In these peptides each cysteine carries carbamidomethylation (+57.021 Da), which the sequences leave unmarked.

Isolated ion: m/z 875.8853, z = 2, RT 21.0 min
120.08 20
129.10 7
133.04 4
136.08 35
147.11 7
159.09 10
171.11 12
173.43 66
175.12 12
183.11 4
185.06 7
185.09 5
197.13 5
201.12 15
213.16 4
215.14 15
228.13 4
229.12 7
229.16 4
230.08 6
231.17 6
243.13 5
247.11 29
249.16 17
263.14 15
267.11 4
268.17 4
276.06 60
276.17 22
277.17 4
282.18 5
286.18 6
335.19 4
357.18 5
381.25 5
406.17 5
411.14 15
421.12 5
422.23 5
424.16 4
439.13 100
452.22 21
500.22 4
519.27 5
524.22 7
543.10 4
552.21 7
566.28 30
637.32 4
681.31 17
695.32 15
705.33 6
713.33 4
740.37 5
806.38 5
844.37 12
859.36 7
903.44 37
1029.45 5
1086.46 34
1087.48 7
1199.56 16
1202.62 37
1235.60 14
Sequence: CDYILGGQYDGSSSTK (99%)
Modified residues: only the fixed ones
Calculated mass: 1749.7516 Da
Explained intensity: 44%
Termini: one end was not made by the enzyme
Peaks accounted for: 147.11 [y1]; 335.19 [y3]; 422.23 [y4]; 566.28 [y6]; 681.31 [y7]; 844.37 [y8]; 1029.45 [y10]; 1086.46 [y11]; 1199.56 [y12]; 276.06 [b2]; 439.13 [b3]; 552.21 [b4]; 129.10 [y1-H2O]; 421.12 [b3-H2O]; 133.04 [a1]; 411.14 [a3]; 524.22 [a4]; 171.11 [int(LG)]; 228.13 [int(LGG)]; 406.17 [int(GGQY)]; 136.08 [imm Y]

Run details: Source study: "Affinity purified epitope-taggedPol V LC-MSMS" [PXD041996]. Organism of origin: Arabidopsis thaliana. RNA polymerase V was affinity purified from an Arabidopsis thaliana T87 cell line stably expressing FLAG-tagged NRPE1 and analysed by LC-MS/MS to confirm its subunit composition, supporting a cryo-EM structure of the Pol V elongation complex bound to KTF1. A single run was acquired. Experimental condition: strain: T87 cell line; material: cultured cells; genotype: stably expressing 3xFLAG-10xHis-NRPE1 and GFP; extract: anti-FLAG affinity purified Pol V complex; medium: JPL3 medium. Enzyme: trypsin. Recorded with HCD fragmentation (instrument: Q Exactive).